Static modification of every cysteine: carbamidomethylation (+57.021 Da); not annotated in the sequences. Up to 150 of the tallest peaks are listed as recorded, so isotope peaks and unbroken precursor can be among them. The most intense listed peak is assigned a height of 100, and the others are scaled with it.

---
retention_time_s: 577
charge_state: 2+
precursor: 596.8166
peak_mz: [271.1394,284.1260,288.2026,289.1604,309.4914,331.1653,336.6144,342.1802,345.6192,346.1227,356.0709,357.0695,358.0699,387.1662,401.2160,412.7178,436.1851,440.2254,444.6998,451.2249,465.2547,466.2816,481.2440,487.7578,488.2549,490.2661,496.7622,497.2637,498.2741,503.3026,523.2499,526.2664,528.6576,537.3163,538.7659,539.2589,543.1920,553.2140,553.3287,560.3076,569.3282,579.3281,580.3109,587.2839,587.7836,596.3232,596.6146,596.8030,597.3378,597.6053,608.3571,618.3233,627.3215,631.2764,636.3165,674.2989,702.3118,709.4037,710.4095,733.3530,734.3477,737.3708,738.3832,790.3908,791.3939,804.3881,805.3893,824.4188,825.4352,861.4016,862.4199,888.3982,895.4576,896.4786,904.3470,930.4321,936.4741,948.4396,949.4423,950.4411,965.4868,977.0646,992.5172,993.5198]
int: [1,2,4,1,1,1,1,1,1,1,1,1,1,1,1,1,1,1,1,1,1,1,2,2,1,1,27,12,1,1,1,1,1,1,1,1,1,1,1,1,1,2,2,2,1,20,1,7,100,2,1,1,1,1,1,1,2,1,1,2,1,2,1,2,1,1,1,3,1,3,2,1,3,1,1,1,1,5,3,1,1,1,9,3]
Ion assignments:
284.1260	PAD internal
412.7178	y7^2+
466.2816	y3
487.7578	y9-18^2+
488.2549	y9-18^2+ isotope
496.7622	y9^2+
497.2637	y9^2+ isotope
537.3163	y4
608.3571	y5
709.4037	y6
710.4095	y6 isotope
824.4188	y7
895.4576	y8
992.5172	y9
993.5198	y9 isotope
Rank 1: TVPADTAAYKR - very high
Molecular formula: C52H85N15O17
Matched intensity: 25%
Backbone bonds with an ion: 7 of 10
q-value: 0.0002
Source protein: DUF3445 domain-containing protein (HNV28_26180, A0A7Y4MTM0)
Order not shown by the fragments: T1-V2, Y9-R11

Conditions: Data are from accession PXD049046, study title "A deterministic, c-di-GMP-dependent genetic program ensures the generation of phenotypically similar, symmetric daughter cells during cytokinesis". The sample was prepared from Myxococcus xanthus. Conditions of this sample: material: cells; treatment: biotin 100 µM and cephalexin 35 µg/ml; time: 4 h; medium: 1% CTT liquid medium; extract: streptavidin enrichment of biotinylated proteins, on-bead tryptic digest. Proteins were subjected to digestion with trypsin. Spectra were acquired by HCD fragmentation; the instrument was Orbitrap Exploris 480.